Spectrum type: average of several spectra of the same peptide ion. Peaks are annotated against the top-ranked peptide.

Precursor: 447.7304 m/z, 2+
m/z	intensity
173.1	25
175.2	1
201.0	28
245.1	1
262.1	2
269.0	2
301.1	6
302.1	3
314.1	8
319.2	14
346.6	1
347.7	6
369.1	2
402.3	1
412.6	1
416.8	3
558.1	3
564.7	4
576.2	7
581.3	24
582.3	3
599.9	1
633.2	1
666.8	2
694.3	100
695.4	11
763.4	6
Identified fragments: 262.1 = y2, 319.2 = y3, 581.3 = y5, 694.3 = y6, 347.7 = y6(2+), 201.0 = b2, 314.1 = b3, 576.2 = b5, 633.2 = b6, 301.1 = y3-18, 558.1 = b5-18, 173.1 = a2, 582.3 = y5 13C, 695.4 = y6 13C
Suggested sequence: TVLMMGSR, high, 99%
Mods: none | Formula: C36H67N11O11S2 | Calculated mass: 893.4463 Da | Intensity explained: 88% | Species: Schizosaccharomyces pombe | Order taken from the database: T1-V2, S7-R8

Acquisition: Derived from Schizosaccharomyces pombe. For these spectra the fragmentation method was CID. Fragments were measured at unit resolution, so match them within 0.5 m/z.